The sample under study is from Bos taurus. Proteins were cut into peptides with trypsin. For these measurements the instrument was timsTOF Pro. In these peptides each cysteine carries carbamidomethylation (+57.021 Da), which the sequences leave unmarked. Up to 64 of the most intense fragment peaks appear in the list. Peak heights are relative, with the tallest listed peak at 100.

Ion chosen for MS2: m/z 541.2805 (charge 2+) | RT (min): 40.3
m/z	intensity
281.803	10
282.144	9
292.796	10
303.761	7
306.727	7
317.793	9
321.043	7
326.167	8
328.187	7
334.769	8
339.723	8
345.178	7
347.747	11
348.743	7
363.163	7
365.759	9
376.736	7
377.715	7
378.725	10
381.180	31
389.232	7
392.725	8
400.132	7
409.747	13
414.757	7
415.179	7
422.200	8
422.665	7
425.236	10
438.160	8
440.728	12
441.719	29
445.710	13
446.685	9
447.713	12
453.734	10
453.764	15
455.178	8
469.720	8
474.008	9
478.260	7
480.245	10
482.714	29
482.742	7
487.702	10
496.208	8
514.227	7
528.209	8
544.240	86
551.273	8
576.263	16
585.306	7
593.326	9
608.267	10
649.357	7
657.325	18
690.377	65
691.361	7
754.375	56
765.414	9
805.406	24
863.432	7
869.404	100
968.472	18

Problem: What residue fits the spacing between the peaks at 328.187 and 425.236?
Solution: It works out to 97.049, which fits proline (P) (residue mass 97.053).

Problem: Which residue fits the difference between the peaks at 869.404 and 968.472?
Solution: The observed gap, 99.068, agrees with the residue mass of valine (V), 99.068.

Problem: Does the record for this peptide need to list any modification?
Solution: Yes, report oxidation on M8.

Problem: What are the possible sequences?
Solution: LVDPLYSM(ox)K
Assignment confidence: almost certain

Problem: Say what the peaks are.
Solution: 326.167 int(DPL); 328.187 b3; 363.163 y3-H2O; 381.180 y3; 425.236 b4; 480.245 y4-CH4SO; 544.240 y4; 593.326 y5-CH4SO; 657.325 y5; 690.377 y6-CH4SO; 754.375 y6; 805.406 y7-CH4SO; 869.404 y7; 968.472 y8

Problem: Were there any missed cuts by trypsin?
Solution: No missed sites.

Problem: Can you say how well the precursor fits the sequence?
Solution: theoretical_mz=541.2835; error=-5.6 ppm.